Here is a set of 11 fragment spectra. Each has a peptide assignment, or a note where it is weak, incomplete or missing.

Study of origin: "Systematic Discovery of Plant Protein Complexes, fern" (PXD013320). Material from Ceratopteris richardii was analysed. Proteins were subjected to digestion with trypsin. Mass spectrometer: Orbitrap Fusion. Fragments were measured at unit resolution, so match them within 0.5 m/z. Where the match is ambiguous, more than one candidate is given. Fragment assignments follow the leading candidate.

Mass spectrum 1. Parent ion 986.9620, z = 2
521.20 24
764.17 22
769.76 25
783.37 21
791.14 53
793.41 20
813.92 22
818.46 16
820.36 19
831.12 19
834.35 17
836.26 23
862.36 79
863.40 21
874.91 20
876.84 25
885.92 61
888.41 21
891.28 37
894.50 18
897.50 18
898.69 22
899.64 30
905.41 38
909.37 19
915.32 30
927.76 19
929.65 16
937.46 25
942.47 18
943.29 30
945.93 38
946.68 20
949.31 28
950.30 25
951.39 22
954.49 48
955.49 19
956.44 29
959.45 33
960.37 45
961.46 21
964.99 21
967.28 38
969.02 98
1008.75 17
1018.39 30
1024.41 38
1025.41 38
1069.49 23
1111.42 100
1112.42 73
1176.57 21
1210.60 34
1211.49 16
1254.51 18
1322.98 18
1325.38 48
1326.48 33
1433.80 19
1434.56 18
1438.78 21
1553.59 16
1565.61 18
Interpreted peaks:
521.20: y4
834.35: a8
836.26: y7
862.36: b8
863.40: b8 M+1
937.46: y8
949.31: b9
1018.39: b10-H2O
1024.41: y9
1111.42: y10
1112.42: y10 M+1
1210.60: y11
1211.49: y11 M+1
1325.38: y12
1326.48: y12 M+1
1553.59: y14
1565.61: b15
Peptide call: GSQFDLDVSSTDTVLNM(ox)K
Confidence: confident, 99%
Calculated monoisotopic mass: 1971.9095 Da; Bonds covered: 9 of 17; Source protein: Ubiquitin receptor RAD23 (KP509_13G041900, A0A8T2TI85); Precursor neutral mass: 1971.909 Da; Residues the ladder does not order: G1-F4, D5-L6, D12-V14, N16-K18

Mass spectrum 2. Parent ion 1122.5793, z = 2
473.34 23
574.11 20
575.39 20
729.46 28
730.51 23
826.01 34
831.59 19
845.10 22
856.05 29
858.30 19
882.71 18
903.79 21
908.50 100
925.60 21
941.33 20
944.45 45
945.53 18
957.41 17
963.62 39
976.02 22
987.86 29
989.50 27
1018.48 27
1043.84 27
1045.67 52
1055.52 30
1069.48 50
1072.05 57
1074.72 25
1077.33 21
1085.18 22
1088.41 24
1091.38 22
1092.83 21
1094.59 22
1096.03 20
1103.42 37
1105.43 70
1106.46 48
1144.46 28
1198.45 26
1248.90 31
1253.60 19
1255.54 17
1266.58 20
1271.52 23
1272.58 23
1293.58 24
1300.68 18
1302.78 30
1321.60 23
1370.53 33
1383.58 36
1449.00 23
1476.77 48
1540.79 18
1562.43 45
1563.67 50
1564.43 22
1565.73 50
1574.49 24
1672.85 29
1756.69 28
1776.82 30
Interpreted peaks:
729.46: y7
944.45: y9
1253.60: y12-H2O
1271.52: y12
1272.58: y12 M+1
1300.68: b12
1370.53: y13
Peptide call: EAGFLNEIVEVVNTGVTPAER
Confidence: likely, 65%
Close rivals: other (unlikely, 35%)
Precursor neutral mass: 2243.144 Da

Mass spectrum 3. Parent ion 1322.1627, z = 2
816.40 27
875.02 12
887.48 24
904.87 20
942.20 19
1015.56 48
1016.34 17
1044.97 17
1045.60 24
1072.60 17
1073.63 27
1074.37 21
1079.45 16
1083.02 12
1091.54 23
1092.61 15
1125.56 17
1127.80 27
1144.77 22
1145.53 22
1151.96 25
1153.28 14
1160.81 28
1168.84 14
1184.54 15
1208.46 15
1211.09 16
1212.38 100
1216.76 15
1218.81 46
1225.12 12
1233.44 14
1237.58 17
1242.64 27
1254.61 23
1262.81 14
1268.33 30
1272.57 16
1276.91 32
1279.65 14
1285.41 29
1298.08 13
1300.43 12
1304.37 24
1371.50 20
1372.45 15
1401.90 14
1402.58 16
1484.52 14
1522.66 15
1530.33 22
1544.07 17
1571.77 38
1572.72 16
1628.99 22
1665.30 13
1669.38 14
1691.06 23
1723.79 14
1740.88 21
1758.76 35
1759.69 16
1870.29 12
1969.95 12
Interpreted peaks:
816.40: y7
887.48: y8
1015.56: y9
1072.60: b9
1091.54: y19^2+
1242.64: y11
1254.61: b11-H2O
1272.57: b11
1571.77: y14
1572.72: y14 M+1
1628.99: b14
1740.88: y15-NH3
1969.95: y17
Peptide call: AVYQPDLVWSLEQVQANINDANR
Confidence: probable, 90%
Calculated monoisotopic mass: 2642.3089 Da; Bonds covered: 8 of 22; Source protein: Sulfurtransferase (KP509_14G038900, A0A8T2T8R1); Precursor neutral mass: 2642.311 Da; Residues the ladder does not order: A1-Q4, P5-D6, L7-W9, S10-L11, Q13-V14, N17-R23

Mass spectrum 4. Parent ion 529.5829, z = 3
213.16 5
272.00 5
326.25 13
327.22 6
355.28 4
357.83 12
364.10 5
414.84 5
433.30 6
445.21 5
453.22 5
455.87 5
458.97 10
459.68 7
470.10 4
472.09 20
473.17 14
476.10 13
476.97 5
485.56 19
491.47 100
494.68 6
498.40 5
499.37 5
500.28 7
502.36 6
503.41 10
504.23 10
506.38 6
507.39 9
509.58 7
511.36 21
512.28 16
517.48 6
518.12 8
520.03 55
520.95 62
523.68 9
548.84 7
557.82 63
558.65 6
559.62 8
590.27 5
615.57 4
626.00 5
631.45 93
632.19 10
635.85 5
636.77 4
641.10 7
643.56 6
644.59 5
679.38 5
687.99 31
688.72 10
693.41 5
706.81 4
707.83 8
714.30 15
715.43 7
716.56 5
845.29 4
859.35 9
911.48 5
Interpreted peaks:
213.16: b2
326.25: b3
458.97: y11^3+
476.10: y8^2+
491.47: y12^3+
499.37: b8^2+
503.41: y4
523.68: precursor-H2O^3+
557.82: y9^2+
590.27: y5
631.45: y10^2+
687.99: y11^2+
Peptide call: DPIFYSHHSNVDR
Confidence: possible, 50%
Close rivals: DPLFYSHHSNVDR (possible, 50%)
I/L variants: identical fragment masses.
Precursor neutral mass: 1585.727 Da

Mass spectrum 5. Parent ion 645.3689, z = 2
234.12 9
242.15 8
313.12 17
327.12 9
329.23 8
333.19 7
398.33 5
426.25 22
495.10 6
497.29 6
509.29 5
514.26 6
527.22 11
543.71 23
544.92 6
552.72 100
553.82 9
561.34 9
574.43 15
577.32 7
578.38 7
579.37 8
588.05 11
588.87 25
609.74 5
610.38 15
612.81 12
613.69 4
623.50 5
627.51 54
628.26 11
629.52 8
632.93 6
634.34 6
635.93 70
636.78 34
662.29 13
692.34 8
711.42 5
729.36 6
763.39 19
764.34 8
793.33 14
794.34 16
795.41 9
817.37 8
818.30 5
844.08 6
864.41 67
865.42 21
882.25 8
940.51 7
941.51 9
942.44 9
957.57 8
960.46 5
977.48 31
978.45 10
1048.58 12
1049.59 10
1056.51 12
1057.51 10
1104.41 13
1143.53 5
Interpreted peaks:
234.12: y2
242.15: b3
313.12: b4
333.19: y3
398.33: a5
426.25: b5
509.29: b6-H2O
527.22: b6
561.34: y5
574.43: y11^2+
609.74: y12^2+
628.26: b7
635.93: precursor-H2O^2+
662.29: y6
711.42: b8-H2O
729.36: b8
763.39: y7
764.34: y7 M+1
864.41: y8
865.42: y8 M+1
957.57: b10
960.46: y9-NH3
977.48: y9
978.45: y9 M+1
1048.58: y10
1056.51: b11
1057.51: b11 M+1
1143.53: b12
Peptide call: AAVAITTTDIVSK
Confidence: confident, 99%
Calculated monoisotopic mass: 1288.7238 Da; Bonds covered: 11 of 12; Source protein: Arginine biosynthesis bifunctional protein ArgJ, chloroplastic (KP509_10G004600, A0A8T2TSF4); Precursor neutral mass: 1288.723 Da; Residues the ladder does not order: D9-I10

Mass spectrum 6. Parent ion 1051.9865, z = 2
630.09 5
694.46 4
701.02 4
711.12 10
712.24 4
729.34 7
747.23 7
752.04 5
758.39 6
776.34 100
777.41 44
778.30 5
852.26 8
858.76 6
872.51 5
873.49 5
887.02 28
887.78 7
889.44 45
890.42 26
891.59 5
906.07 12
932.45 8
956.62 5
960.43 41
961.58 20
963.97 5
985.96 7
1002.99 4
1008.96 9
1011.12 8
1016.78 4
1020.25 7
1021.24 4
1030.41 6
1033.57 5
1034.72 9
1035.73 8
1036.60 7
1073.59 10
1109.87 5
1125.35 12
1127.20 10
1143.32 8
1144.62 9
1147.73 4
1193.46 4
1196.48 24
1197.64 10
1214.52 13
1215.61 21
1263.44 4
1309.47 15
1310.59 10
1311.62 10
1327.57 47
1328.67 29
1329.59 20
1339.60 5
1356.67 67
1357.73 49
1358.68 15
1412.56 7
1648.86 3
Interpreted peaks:
729.34: b6-H2O
747.23: b6
758.39: y6-H2O
776.34: y6
777.41: y6 M+1
889.44: y7
890.42: y7 M+1
906.07: y15^2+
960.43: y8
961.58: y8 M+1
1030.41: b8
1073.59: y9
1125.35: b9-H2O
1143.32: b9
1196.48: b10-H2O
1197.64: b10-H2O M+1
1214.52: b10
1309.47: b11-H2O
1310.59: b11-H2O M+1
1327.57: b11
1328.67: b11 M+1
1339.60: y11-NH3
1356.67: y11
1357.73: y11 M+1
Peptide call: EYYGSM(ox)PWLALPFQDNR
Confidence: confident, 99%
Calculated monoisotopic mass: 2101.9568 Da; Bonds covered: 6 of 16; Source protein: protein-disulfide reductase (KP509_32G016200, A0A8T2QR32); Precursor neutral mass: 2101.958 Da; Residues the ladder does not order: E1-Y2, Y3-M6, P7-W8, P12-R17

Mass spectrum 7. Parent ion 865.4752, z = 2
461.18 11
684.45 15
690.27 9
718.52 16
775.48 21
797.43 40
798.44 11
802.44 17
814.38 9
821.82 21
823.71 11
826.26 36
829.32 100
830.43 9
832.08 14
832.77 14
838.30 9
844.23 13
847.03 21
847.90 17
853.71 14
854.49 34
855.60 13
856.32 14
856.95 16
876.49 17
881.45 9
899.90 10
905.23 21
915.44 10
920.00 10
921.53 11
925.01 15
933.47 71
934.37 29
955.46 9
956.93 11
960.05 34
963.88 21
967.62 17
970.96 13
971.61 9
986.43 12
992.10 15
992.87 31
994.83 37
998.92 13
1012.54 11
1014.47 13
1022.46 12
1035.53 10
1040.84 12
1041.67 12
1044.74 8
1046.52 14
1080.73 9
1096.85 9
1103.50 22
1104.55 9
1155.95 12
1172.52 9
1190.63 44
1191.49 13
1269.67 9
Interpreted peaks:
461.18: y5
684.45: b7
718.52: y8
775.48: y9
797.43: b8
798.44: b8 M+1
854.49: b9
855.60: b9 M+1
876.49: y10
915.44: y11-H2O
933.47: y11
934.37: y11 M+1
1012.54: b11
1046.52: y12
1103.50: y13
1104.55: y13 M+1
1190.63: y14
1191.49: y14 M+1
1269.67: b14
Peptide call: IDVLVSGIGTGGTVTGAGR
Confidence: probable, 90%
Calculated monoisotopic mass: 1728.9370 Da; Bonds covered: 8 of 18; Source protein: Cysteine synthase (KP509_02G017000, A0A8T2VBN8); Precursor neutral mass: 1728.936 Da; Residues the ladder does not order: I1-V5, G12-V14, T15-R19

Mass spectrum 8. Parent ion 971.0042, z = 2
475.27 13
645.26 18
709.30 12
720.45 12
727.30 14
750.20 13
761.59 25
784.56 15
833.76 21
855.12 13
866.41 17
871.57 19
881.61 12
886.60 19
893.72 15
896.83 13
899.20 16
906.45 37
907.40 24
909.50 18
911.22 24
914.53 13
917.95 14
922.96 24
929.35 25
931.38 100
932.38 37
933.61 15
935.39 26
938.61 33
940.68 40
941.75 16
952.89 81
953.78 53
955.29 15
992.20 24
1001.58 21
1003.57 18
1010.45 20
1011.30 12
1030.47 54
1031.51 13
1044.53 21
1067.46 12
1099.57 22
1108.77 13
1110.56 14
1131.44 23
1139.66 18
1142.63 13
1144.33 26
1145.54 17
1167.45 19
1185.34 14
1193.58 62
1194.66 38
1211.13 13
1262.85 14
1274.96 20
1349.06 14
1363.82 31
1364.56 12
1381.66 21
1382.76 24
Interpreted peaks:
475.27: y4
906.45: y16^2+
911.22: b8
931.38: y8
932.38: y8 M+1
1010.45: b9
1011.30: b9 M+1
1030.47: y9
1031.51: y9 M+1
1193.58: y10
1194.66: y10 M+1
1363.82: y12
Peptide call: EIGYDGIYVPFLVDNVK
Confidence: probable, 90%
Calculated monoisotopic mass: 1939.9931 Da; Bonds covered: 6 of 16; Source protein: shikimate dehydrogenase (NADP(+)) (KP509_02G050600, A0A8T2VDG0); Precursor neutral mass: 1939.994 Da; Residues the ladder does not order: I2-D5, G6-I7, P10-V13, D14-K17

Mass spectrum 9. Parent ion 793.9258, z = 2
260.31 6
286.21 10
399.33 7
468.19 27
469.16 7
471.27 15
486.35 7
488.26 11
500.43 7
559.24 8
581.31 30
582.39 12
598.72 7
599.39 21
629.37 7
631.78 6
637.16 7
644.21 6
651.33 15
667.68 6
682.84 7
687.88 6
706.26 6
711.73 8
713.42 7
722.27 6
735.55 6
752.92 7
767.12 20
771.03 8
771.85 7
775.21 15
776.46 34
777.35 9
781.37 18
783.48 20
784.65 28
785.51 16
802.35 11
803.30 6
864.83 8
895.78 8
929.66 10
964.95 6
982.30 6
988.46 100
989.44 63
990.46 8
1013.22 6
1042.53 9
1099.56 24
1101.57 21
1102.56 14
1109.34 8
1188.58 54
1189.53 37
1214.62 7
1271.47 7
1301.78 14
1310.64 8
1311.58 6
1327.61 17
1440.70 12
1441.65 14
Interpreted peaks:
260.31: y2
286.21: b3
399.33: b4
468.19: b5-H2O
471.27: y4-NH3
486.35: b5
488.26: y4
559.24: y5
581.31: b6-H2O
582.39: b6-H2O M+1
599.39: b6
651.33: y11^2+
802.35: y7
803.30: y7 M+1
988.46: y8
989.44: y8 M+1
1099.56: b10
1101.57: y9
1102.56: y9 M+1
1188.58: y10
1189.53: y10 M+1
1214.62: b11
1301.78: y11
1310.64: b12-NH3
1311.58: b12-NH3 M+1
1327.61: b12
1440.70: b13
Peptide call: DGILSIWNEADIIK
Confidence: confident, 99%
Calculated monoisotopic mass: 1585.8352 Da; Bonds covered: 10 of 13; Source protein: fructokinase (KP509_12G042500, A0A8T2TL62); Precursor neutral mass: 1585.837 Da; Residues the ladder does not order: D1-I3, N8-E9

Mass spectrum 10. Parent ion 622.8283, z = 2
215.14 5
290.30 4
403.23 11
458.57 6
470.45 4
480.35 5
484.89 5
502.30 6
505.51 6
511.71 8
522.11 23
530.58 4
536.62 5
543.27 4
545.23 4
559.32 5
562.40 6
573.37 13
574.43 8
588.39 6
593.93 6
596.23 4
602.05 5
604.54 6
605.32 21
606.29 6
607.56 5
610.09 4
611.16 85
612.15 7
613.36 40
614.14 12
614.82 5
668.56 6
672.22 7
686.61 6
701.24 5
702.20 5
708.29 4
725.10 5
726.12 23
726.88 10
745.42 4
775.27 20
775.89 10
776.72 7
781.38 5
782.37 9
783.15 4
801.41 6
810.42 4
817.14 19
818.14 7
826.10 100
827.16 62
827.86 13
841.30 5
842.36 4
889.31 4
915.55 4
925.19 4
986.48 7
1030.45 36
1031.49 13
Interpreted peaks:
215.14: b2
290.30: y2
403.23: y3
502.30: y4
559.32: b5
573.37: y5
613.36: precursor-H2O^2+
672.22: b6
726.12: b7-NH3
801.41: y7
915.55: y8
1030.45: y9
1031.49: y9 M+1
Peptide call: TIDNDIAVIDR
Confidence: confident, 99%
Calculated monoisotopic mass: 1243.6408 Da; Bonds covered: 8 of 10; Precursor neutral mass: 1243.642 Da; Residues the ladder does not order: T1-I2, D10-R11

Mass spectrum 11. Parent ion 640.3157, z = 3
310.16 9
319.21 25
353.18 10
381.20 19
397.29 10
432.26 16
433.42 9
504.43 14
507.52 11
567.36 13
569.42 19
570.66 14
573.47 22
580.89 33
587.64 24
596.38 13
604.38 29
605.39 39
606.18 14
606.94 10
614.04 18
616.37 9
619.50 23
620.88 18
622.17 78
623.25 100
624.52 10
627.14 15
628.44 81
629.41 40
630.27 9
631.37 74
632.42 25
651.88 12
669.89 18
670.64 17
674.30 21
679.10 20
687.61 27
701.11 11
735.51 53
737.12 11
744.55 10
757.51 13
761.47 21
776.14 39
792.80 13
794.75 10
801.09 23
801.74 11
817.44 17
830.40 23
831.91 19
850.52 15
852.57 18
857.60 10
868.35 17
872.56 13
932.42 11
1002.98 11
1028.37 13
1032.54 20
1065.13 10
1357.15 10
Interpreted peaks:
319.21: y3
432.26: y4
619.50: b6
623.25: b12^2+
674.30: y6
735.51: b14-H2O^2+
744.55: b14^2+
761.47: y7
801.09: b15^2+
831.91: y15^2+
Peptide call: EGAFDVASHMLSELLGSR
Confidence: confident, 99%
Calculated monoisotopic mass: 1917.9255 Da; Bonds covered: 6 of 17; Source protein: Lipoxygenase (KP509_38G012900, A0A8T2Q1X5); Precursor neutral mass: 1917.925 Da; Residues the ladder does not order: E1-A3, F4-V6, A7-L11, E13-L14, G16-R18